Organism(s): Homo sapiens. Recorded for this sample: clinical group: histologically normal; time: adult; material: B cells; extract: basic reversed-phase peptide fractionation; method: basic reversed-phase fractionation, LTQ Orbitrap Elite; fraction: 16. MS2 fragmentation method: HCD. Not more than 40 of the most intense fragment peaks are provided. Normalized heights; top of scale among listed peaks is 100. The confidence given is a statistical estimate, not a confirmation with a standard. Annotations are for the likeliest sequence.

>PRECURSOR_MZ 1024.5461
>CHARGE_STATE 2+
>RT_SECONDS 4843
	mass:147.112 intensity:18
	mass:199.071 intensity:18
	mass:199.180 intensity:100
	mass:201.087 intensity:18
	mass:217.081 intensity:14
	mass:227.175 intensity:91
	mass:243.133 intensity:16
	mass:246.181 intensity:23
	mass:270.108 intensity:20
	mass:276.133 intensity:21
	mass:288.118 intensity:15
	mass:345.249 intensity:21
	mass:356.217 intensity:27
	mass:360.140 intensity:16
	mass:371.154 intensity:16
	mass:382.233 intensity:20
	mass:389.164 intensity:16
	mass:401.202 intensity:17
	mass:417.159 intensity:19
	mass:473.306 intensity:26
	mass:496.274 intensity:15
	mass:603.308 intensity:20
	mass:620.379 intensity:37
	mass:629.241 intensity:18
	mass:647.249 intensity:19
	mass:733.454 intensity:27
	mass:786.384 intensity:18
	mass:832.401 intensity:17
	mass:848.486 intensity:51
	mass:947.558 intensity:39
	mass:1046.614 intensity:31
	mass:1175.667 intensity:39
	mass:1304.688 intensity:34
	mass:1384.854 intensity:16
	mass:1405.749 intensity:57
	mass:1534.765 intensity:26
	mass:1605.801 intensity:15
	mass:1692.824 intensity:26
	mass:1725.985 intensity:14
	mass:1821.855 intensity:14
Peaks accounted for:
  147.112 y1+
  199.071 int ES-H2O
  199.180 a2+
  201.087 int AE
  217.081 int ES
  227.175 b2+
  243.133 int LE
  246.181 y2+
  270.108 int ESA-H2O
  276.133 int FQ
  288.118 int ESA
  345.249 y3+
  356.217 b3+
  360.140 int ETE
  389.164 int SAET
  401.202 int LESA
  417.159 int ESAE
  473.306 y4+
  496.274 b5-H2O+
  620.379 y5+
  733.454 y6+
  848.486 y7+
  947.558 y8+
  1046.614 y9+
  1175.667 y10+
  1304.688 y11+
  1405.749 y12+
Assignment: LLESAETEEVVDIFQVVK [secure]
Mods: none; Molecular formula: C92H150N20O32; Calculated mass: 2047.0725 Da; Precursor error: +2.5 ppm; Explained intensity: 78%; Bond coverage: 14 of 17; From protein: Receptor-type tyrosine-protein phosphatase C (PTPRC, P08575); Position in protein: 1185-1202; Organism: Homo sapiens